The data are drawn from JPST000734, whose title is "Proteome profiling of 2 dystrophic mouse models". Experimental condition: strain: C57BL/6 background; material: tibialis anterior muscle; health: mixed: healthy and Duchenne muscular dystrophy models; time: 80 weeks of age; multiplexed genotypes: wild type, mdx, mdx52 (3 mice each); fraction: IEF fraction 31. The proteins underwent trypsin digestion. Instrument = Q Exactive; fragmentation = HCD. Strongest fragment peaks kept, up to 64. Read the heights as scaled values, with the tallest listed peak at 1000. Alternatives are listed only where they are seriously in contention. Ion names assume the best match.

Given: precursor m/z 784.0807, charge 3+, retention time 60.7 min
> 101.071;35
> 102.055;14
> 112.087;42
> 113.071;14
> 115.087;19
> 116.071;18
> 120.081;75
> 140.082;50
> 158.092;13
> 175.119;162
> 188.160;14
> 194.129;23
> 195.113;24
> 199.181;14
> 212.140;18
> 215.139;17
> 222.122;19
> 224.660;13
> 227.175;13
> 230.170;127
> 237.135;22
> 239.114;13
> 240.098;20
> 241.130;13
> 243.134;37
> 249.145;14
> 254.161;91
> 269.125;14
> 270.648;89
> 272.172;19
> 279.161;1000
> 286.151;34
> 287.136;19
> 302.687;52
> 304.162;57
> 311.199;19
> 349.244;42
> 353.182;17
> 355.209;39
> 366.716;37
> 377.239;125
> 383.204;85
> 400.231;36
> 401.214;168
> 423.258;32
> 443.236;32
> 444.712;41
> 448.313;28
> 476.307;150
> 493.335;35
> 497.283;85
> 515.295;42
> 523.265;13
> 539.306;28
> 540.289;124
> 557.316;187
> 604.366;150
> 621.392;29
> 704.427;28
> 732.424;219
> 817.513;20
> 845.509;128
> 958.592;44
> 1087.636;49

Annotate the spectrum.
- y1+, 175.12
- y2+, 304.16
- y4+, 557.32
- y4++, 279.16
- y7++, 444.71
- b1+, 377.24
- b2+, 476.31
- b3+, 604.37
- b4+, 732.42
- b5+, 845.51
- b6+, 958.59
- b7+, 1087.64
- y1-NH3+, 158.09
- y2-H2O+, 286.15
- y2-NH3+, 287.14
- y3-NH3+, 443.24
- y3-NH3++, 222.12
- y4-H2O+, 539.31
- y4-NH3+, 540.29
- y4-NH3++, 270.65
- a1+, 349.24
- a2+, 448.31
- a4+, 704.43
- a5+, 817.51
- int LL-CO, 199.18
- int LE-CO, 215.14
- int LL, 227.18
- int LE, 243.13
- int PR, 254.16
- int PRE, 383.20
- Imm-Q, 101.07
- Imm-E, 102.06
- Imm-R-NH3, 112.09
- Imm-F, 120.08
- cleaved tag, 230.17

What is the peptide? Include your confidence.
1. (tmt)-FVQQLLELFDSEDPRER	99%